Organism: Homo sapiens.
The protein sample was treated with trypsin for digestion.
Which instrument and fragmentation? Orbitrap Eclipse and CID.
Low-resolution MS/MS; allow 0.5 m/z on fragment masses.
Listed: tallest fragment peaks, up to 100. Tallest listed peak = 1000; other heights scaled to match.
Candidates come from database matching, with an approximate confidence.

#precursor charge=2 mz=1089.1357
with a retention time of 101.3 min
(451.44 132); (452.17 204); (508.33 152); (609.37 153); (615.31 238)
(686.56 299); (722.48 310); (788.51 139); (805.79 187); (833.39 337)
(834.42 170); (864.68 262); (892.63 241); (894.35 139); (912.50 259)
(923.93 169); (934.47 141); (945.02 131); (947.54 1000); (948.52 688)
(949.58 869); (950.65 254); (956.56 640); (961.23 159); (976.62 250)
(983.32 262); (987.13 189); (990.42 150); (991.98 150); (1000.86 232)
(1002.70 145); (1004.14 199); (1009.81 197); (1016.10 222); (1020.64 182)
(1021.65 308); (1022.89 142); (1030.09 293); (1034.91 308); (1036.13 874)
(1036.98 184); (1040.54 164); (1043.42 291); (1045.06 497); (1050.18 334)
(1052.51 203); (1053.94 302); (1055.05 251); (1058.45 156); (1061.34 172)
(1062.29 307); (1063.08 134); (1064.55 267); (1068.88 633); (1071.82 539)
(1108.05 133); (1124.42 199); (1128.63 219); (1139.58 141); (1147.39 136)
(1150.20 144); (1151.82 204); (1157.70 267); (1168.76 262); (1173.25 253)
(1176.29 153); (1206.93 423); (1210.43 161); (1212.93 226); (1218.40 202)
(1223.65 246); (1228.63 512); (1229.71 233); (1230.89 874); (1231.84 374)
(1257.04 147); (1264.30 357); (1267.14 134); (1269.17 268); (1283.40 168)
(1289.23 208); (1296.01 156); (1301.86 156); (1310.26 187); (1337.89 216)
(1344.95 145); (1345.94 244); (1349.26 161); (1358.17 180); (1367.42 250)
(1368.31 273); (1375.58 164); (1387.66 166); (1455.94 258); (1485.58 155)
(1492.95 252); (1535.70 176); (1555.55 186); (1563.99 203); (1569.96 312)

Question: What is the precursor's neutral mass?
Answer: By the relation M = (m/z − 1.00728) × 2, M is 2176.257 Da.

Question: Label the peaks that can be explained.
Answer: y1 +K[+304.2071] at 451.44, y2 +G at 508.33, y3 +T at 609.37, y4 +L at 722.48, y6 +GL at 892.63, y7 +G at 949.58, y8 +A at 1020.64, y10 +PL at 1230.89, y11 +N at 1344.95, b1 +[+304.2071]-F at 452.17, b2 +Y at 615.31, b4 +AF at 833.39, b5 +N at 947.54, b7 +PL at 1157.70, b8 +A at 1228.63, b7-H2O at 1139.58, b4 isotope at 834.42, b5 isotope at 948.52, y7 isotope at 950.65, b8 isotope at 1229.71, y10 isotope at 1231.84

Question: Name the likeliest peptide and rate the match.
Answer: [+304.2071]-FYAFNPLAGGLLTGK[+304.2071]
Confidence: 99%